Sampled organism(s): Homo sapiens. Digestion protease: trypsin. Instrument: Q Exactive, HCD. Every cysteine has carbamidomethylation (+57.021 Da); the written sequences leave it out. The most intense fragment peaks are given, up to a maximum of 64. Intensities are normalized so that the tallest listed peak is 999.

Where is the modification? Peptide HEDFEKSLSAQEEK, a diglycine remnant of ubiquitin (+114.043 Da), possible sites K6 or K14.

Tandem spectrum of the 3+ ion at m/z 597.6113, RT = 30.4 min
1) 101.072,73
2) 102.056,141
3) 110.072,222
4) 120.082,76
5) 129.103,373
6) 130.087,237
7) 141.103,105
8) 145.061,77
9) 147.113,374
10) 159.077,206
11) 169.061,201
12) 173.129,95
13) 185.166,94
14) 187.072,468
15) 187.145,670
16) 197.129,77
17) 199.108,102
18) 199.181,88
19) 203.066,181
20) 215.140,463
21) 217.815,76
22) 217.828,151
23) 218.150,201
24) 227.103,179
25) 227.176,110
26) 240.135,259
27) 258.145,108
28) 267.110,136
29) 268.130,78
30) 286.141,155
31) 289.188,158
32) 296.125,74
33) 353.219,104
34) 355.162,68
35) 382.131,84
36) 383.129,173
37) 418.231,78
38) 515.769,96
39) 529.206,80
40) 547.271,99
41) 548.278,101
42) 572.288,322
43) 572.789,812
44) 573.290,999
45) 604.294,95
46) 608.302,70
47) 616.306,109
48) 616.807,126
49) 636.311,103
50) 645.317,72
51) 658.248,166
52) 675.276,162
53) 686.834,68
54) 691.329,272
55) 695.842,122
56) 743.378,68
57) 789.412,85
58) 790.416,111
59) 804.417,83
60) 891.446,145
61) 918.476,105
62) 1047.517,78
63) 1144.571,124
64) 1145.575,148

The site that agrees with y1 at 147.113, y6 at 691.329 and y8 at 891.446 is K6 and not K14. The position is K6, as in HEDFEK[GG]SLSAQEEK.

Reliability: secure
Labelled peaks:
- 101.072: Imm-Q
- 102.056: Imm-E
- 110.072: Imm-H
- 120.082: Imm-F
- 129.103: y1-H2O
- 130.087: y1-NH3
- 147.113: y1
- 258.145: y2-H2O
- 267.110: b2
- 529.206: b4
- 604.294: y5
- 658.248: b5
- 691.329: y6
- 804.417: y7
- 891.446: y8